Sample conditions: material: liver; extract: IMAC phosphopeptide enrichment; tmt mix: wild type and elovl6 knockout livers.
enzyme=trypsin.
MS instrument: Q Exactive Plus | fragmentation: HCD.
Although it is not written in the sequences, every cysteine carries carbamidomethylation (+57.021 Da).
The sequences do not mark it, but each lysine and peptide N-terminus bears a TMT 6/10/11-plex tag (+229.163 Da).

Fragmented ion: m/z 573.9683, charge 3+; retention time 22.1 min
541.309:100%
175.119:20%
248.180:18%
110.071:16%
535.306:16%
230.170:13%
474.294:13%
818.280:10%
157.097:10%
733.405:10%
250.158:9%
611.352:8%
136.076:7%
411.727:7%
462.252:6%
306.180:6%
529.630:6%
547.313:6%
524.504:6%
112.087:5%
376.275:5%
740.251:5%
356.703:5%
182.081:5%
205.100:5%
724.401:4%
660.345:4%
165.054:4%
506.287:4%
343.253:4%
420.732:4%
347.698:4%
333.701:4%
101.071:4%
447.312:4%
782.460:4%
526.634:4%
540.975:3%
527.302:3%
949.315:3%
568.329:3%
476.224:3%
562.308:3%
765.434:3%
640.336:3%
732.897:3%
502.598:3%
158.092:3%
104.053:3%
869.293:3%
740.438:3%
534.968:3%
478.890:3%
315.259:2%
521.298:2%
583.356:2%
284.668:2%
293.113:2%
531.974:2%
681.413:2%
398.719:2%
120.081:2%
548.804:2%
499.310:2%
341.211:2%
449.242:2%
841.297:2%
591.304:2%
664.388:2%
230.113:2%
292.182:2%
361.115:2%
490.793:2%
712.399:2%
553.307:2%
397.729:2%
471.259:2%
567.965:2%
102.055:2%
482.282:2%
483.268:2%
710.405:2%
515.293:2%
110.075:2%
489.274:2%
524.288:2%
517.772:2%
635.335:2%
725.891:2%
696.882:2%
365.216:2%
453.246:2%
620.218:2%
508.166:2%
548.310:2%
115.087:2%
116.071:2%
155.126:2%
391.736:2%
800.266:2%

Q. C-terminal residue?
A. Arginine (R).

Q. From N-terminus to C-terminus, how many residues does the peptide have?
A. Residue count: 12.

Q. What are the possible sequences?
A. LMHTQTLS(ph)PARR, 0.99

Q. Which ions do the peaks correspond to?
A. 541.309 -> prec-H3PO4^3, 175.119 -> y1, 110.071 -> H immonium, 230.170 -> whole tag, 474.294 -> b2, 250.158 -> y4^2, 611.352 -> b3, 411.727 -> b5-H2O^2, 462.252 -> b6-H2O^2, 306.180 -> b3^2, 112.087 -> R-NH3 immonium, 356.703 -> b4^2, 724.401 -> b11-H3PO4^2, 506.287 -> y9-H3PO4^2, 343.253 -> b1, 420.732 -> b5^2, 347.698 -> b4-H2O^2, 101.071 -> Q immonium, 782.460 -> y7-H3PO4, 568.329 -> y5-H3PO4, 562.308 -> b8-H3PO4^2, 640.336 -> y11-H3PO4^2, 158.092 -> y1-NH3, 104.053 -> M immonium, 315.259 -> a1, 583.356 -> a3, 284.668 -> y5-H3PO4^2, 681.413 -> y6-H3PO4, 499.310 -> y4, 341.211 -> y6-H3PO4^2, 230.113 -> internal TQ, 712.399 -> b4, 471.259 -> b6^2, 567.965 -> prec-H2O^3, 482.282 -> y4-NH3, 391.736 -> y7-H3PO4^2

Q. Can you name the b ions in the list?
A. b1, b2, b3, b4, b5 and b6.

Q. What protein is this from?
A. Protein FAM83G (fam83gb, A0A8M2BI56), residues 754 to 765.

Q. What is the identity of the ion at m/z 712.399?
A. At m/z 712.399 the ion is b4, which denotes the first 4 residues (LMHT), charge 1+.

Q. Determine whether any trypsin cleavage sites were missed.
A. Missed sites: 1, after R11.